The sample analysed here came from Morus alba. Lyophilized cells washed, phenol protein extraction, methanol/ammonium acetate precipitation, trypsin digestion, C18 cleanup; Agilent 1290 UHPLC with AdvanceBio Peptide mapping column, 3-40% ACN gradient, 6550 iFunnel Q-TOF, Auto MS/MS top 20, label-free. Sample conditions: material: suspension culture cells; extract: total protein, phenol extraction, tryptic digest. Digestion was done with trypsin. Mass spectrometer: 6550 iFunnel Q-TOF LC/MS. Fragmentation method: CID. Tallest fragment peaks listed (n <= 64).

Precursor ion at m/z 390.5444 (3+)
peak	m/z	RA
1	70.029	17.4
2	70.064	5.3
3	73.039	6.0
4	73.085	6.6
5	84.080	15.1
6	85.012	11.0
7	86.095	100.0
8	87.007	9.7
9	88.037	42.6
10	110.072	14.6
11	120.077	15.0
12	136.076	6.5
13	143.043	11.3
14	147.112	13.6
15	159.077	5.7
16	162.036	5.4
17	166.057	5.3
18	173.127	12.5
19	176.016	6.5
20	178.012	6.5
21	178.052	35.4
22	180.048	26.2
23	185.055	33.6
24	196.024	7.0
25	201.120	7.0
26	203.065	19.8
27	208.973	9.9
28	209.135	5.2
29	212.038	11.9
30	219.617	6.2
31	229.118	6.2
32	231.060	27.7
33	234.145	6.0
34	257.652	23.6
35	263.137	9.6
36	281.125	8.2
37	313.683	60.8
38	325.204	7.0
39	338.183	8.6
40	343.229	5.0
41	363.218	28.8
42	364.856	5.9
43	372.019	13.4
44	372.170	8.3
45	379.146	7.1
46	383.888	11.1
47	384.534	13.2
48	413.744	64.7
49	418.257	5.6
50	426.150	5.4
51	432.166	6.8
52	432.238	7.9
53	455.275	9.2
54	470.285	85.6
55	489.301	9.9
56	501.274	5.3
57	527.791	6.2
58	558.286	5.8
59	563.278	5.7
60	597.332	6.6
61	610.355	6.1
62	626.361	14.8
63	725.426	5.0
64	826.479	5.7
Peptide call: DDITVHAALSK
Confidence: 0.99
Modified residues: none | Chemical formula: C50H84N14O18 | Bonds covered: 8 of 10 | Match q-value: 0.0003 | Protein match: Elongation factor 1-delta (L484_005497, W9RY62) | Protein positions: 35-45
Identified fragments: imm. L/I (86.095); y9^2+ (470.285); y8^2+ (413.744); y6^2+ (313.683); y7^2+ (363.218); b2 (231.060); a2 (203.065); imm. K-NH3 (84.080); y6 (626.361); imm. H (110.072); y1 (147.112); parent-H2O^3+ (384.534); y5 (489.301); internal TVH (338.183); y4-NH3^2+ (201.120); y10^2+ (527.791); internal DI (229.118); y2 (234.145); y8 (826.479); y7 (725.426)